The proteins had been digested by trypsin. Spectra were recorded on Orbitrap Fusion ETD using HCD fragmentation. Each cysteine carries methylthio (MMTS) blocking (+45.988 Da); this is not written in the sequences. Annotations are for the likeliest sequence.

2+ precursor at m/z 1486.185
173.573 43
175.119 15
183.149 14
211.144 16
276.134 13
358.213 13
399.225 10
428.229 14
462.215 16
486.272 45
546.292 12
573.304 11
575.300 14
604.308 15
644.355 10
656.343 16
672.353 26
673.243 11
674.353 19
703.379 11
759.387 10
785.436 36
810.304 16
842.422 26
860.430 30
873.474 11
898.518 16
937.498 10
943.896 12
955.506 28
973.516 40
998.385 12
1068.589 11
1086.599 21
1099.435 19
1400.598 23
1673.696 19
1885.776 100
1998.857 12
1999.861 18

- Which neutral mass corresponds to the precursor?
  With 1.00728 as the proton mass, (m/z − 1.00728) × 2 = 2970.355 Da.

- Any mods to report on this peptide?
  Negative.

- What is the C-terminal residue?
  Residue: arginine (R).

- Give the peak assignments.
  175.119 is y1 +R; 673.243 is y5; 810.304 is y6 +H; 998.385 is y8 +ST; 1099.435 is y9 +T; 1400.598 is y12 +TTV; 1673.696 is y15 +SAD; 1885.776 is y17 +PD; 1998.857 is y18 +I; 399.225 is b4; 546.292 is b5 +F; 674.353 is b6 +Q; 860.430 is b7 +W; 973.516 is b8 +L; 1086.599 is b9 +I; 656.343 is b6-H2O; 842.422 is b7-H2O; 955.506 is b8-H2O; 1068.589 is b9-H2O; 183.149 is PI-CO internal; 211.144 is PI internal; 276.134 is FQ internal; 358.213 is PIF internal; 428.229 is QWL internal; 462.215 is FQW internal; 486.272 is PIFQ internal; 575.300 is IFQW internal; 672.353 is PIFQW internal; 785.436 is PIFQWL internal; 1999.861 is y18 iso1

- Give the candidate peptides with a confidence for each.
  TSPIFQWLIPDSADTTVTSTHCAYDR
Confidence in the match: 0.99

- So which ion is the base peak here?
  Assignment for m/z 1885.776: y17, i.e. the last 17 residues (PDSADTTVTSTHCAYDR), charge 1+.

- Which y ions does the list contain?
  y1, y5, y6, y8, y9, y12, y15, y17 and y18.

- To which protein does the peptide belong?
  Deoxyribonuclease-1 (Dnase1, P49183), residues 210 to 235.

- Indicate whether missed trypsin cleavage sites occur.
  Missed cleavages: none.